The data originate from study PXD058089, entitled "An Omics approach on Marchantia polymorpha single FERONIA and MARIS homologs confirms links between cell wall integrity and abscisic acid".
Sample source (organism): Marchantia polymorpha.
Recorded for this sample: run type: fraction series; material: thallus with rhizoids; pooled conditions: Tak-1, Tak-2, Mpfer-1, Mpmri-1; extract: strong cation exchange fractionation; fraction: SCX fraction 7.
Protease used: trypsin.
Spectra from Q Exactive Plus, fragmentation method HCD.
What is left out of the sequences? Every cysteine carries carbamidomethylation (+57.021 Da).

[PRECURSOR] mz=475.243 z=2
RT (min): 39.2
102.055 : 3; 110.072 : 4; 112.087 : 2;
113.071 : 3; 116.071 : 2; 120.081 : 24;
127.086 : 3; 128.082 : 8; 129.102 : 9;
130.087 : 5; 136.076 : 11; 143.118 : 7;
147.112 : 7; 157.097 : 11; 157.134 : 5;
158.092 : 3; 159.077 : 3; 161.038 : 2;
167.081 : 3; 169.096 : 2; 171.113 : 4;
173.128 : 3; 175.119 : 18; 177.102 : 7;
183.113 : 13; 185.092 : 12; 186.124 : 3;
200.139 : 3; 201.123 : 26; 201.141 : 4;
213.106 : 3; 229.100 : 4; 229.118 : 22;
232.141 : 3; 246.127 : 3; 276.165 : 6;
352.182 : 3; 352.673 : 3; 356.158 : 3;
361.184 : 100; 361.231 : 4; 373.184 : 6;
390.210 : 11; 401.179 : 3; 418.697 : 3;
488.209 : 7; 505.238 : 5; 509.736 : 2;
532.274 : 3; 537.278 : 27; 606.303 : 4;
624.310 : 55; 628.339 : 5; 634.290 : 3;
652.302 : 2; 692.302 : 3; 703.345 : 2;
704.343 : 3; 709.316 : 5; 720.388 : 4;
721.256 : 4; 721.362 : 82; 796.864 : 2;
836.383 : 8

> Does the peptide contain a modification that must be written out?
None.

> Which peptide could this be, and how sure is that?
1. IDPSFNTR - firm

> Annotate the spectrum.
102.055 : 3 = none; 110.072 : 4 = none; 112.087 : 2 = immonium R-NH3;
113.071 : 3 = none; 116.071 : 2 = none; 120.081 : 24 = immonium F;
127.086 : 3 = none; 128.082 : 8 = none; 129.102 : 9 = none;
130.087 : 5 = none; 136.076 : 11 = none; 143.118 : 7 = none;
147.112 : 7 = none; 157.097 : 11 = internal PS-CO; 157.134 : 5 = none;
158.092 : 3 = y1-NH3; 159.077 : 3 = none; 161.038 : 2 = none;
167.081 : 3 = internal PS-H2O; 169.096 : 2 = none; 171.113 : 4 = none;
173.128 : 3 = none; 175.119 : 18 = y1; 177.102 : 7 = none;
183.113 : 13 = none; 185.092 : 12 = internal PS; 186.124 : 3 = none;
200.139 : 3 = none; 201.123 : 26 = a2; 201.141 : 4 = none;
213.106 : 3 = none; 229.100 : 4 = none; 229.118 : 22 = b2;
232.141 : 3 = none; 246.127 : 3 = none; 276.165 : 6 = y2;
352.182 : 3 = y6-H2O++; 352.673 : 3 = y6-NH3++; 356.158 : 3 = none;
361.184 : 100 = y6++; 361.231 : 4 = none; 373.184 : 6 = y3-NH3;
390.210 : 11 = y3; 401.179 : 3 = none; 418.697 : 3 = y7++;
488.209 : 7 = none; 505.238 : 5 = none; 509.736 : 2 = none;
532.274 : 3 = none; 537.278 : 27 = y4; 606.303 : 4 = y5-H2O;
624.310 : 55 = y5; 628.339 : 5 = none; 634.290 : 3 = none;
652.302 : 2 = none; 692.302 : 3 = none; 703.345 : 2 = y6-H2O;
704.343 : 3 = none; 709.316 : 5 = none; 720.388 : 4 = none;
721.256 : 4 = none; 721.362 : 82 = y6; 796.864 : 2 = none;
836.383 : 8 = y7

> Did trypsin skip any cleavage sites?
No.

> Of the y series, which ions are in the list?
y1, y2, y3, y4, y5, y6 and y7.

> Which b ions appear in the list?
b2.

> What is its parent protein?
Probable glutamyl endopeptidase, chloroplastic (Mp_5g14730, A0AAF6BIF1), residues 167 to 174; it is shared, with other genes numbering 1.